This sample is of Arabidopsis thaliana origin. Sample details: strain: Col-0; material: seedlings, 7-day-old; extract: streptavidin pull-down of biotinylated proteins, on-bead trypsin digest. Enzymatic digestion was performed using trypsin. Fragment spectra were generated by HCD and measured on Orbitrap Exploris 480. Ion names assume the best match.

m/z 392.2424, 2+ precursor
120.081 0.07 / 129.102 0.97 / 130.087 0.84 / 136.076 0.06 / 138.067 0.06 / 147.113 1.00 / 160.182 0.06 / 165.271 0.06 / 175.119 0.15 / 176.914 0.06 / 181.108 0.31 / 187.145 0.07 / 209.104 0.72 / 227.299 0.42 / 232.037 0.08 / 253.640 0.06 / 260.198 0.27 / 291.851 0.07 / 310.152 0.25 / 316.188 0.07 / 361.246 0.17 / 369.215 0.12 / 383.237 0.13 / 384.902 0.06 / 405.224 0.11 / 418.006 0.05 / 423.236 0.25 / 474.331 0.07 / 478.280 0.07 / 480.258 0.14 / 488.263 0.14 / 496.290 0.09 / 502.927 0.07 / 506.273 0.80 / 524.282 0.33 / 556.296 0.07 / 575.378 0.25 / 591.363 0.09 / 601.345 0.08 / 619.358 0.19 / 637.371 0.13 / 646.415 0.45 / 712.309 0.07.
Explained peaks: y1 = 147.113, y1-H2O = 129.102, y1-NH3 = 130.087, b5-H2O = 506.273, b2 = 209.104, y6 = 646.415, b5 = 524.282, a2 = 181.108, y2 = 260.198, b4 = 423.236, y5 = 575.378, b3 = 310.152, b6-H2O = 619.358, y3 = 361.246, b6 = 637.371, parent-H2O^2 = 383.237, b4-H2O = 405.224, a5 = 496.290, int. TLT = 316.188, y4 = 474.331, b5-H2O^2 = 253.640
First choice: HATLTLK
Est. probability: 90%
PTMs: none
Molecular formula: C35H62N10O10
Calculated monoisotopic mass: 782.4650 Da
Mass error: +6.6 ppm
Share of listed intensity explained: 78%
Backbone bonds with an ion: 6 of 6
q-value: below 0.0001
Residues the ladder does not order: none